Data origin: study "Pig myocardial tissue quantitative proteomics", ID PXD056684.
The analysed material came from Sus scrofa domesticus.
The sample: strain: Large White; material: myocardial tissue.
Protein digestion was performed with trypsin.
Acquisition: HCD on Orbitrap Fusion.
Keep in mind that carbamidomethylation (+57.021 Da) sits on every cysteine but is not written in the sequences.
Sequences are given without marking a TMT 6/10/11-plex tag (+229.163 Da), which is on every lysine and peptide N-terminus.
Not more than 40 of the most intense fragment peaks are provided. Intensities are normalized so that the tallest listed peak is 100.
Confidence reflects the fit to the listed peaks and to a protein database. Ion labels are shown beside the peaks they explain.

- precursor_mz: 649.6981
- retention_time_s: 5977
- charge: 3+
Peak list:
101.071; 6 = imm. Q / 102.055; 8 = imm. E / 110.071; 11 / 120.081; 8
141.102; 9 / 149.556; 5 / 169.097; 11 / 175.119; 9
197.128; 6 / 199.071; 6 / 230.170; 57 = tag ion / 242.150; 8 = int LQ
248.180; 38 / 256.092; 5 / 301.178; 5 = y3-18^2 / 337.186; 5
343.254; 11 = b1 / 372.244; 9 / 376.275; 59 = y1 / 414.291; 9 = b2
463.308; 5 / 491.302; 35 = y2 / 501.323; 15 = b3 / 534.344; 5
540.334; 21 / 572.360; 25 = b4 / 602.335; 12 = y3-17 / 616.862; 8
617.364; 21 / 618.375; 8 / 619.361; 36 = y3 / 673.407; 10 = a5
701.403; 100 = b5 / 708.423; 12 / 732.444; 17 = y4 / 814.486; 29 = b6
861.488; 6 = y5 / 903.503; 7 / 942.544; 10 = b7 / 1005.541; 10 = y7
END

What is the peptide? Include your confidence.
- LASAELQGSELQDK 99%

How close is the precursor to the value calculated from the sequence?
Theoretical m/z 649.6981; mass error -0.1 ppm.

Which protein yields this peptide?
Basal cell adhesion molecule (BCAM, I3L9I6), residues 80 to 93; the same sequence is also encoded elsewhere (other genes: 2).

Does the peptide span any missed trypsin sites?
Count: 0.

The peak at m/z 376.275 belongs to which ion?
m/z: 376.275 | Ion: y1 | Description: the last residue (K), charge 1+